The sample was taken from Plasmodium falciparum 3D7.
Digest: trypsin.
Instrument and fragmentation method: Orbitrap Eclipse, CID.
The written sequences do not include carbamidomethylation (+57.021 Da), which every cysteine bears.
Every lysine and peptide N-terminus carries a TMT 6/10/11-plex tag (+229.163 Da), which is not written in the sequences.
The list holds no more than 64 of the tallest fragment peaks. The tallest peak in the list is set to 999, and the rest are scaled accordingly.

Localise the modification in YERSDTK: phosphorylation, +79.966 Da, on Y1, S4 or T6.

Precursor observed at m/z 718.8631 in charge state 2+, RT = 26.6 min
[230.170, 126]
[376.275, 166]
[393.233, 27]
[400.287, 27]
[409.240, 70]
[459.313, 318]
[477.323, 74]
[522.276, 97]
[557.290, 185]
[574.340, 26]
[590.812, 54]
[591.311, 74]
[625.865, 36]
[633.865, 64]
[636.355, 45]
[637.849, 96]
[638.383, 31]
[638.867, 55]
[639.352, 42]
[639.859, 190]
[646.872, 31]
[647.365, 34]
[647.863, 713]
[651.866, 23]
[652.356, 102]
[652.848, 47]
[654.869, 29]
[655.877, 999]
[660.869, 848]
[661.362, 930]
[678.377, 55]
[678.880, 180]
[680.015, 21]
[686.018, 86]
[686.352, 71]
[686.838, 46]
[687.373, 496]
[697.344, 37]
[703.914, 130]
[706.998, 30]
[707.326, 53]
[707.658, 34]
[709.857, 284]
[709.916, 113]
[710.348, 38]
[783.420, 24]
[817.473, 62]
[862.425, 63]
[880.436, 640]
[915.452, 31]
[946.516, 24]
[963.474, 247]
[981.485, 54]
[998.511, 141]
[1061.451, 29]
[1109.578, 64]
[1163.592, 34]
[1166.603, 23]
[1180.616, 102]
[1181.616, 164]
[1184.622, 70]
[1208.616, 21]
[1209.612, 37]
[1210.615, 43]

The evidence from y2 at 557.290 and b5 at 880.436 fits T6 and not S4. Take b2 at 522.276, y2 at 557.290 and b5 at 880.436: this evidence fits T6 and not Y1. Site: T6. Peptide: YERSDT[Phospho]K.

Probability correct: 0.99
Annotation: 230.170 [whole tag] | 376.275 [y1] | 393.233 [b1] | 409.240 [y5-H3PO4^2] | 459.313 [y2-H3PO4] | 522.276 [b2] | 557.290 [y2] | 574.340 [y3-H3PO4] | 678.377 [b3] | 709.857 [precursor-H2O^2] | 710.348 [precursor-NH3^2] | 817.473 [y5-H3PO4] | 862.425 [b5-H2O] | 880.436 [b5] | 915.452 [y5] | 946.516 [y6-H3PO4] | 963.474 [b6-H3PO4] | 1061.451 [b6]